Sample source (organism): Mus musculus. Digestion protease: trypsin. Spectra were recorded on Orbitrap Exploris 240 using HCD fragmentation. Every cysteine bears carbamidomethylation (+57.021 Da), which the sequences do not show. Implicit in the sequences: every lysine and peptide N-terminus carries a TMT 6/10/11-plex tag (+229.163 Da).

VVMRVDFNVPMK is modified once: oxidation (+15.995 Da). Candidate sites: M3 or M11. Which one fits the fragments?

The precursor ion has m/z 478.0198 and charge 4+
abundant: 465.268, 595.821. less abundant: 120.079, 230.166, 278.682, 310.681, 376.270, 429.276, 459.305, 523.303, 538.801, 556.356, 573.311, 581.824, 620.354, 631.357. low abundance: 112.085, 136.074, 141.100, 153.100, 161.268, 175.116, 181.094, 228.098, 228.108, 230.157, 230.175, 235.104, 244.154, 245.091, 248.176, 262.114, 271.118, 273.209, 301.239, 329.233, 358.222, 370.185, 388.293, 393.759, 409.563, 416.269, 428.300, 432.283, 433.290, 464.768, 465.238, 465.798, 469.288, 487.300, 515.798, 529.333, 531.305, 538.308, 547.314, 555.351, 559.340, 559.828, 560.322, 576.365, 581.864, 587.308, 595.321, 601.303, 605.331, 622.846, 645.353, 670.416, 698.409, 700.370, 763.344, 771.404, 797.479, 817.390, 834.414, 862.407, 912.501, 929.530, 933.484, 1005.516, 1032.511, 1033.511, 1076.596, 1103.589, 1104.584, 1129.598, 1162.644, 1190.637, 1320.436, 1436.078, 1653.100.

Evidence: y3 2+ at 310.681, b6 2+ at 465.268 and b8 2+ at 595.821. Fits M11. Does not fit M3. So it is M11: VVMRVDFNVPM[Oxidation]K.

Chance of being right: 0.99
Peak identities: {"Imm-R-NH3": 112.085, "Imm-F": 120.079, "whole tag": 230.166, "int. PM[Oxidation]": 245.091, "int. FN": 262.114, "y3-CH4SO 2+": 278.682, "a1": 301.239, "y3 2+": 310.681, "b1": 329.233, "b4 2+": 358.222, "y1": 376.270, "b2": 428.300, "y2-CH4SO": 459.305, "b6 2+": 465.268, "y2": 523.303, "b7 2+": 538.801, "y3-CH4SO": 556.356, "b3": 559.340, "b8-NH3 2+": 587.308, "b8 2+": 595.821, "y3": 620.354, "b9 2+": 645.353, "b4-NH3": 698.409, "b5-NH3": 797.479, "b6-NH3": 912.501, "b6": 929.530, "b7": 1076.596, "a8": 1162.644, "b8": 1190.637}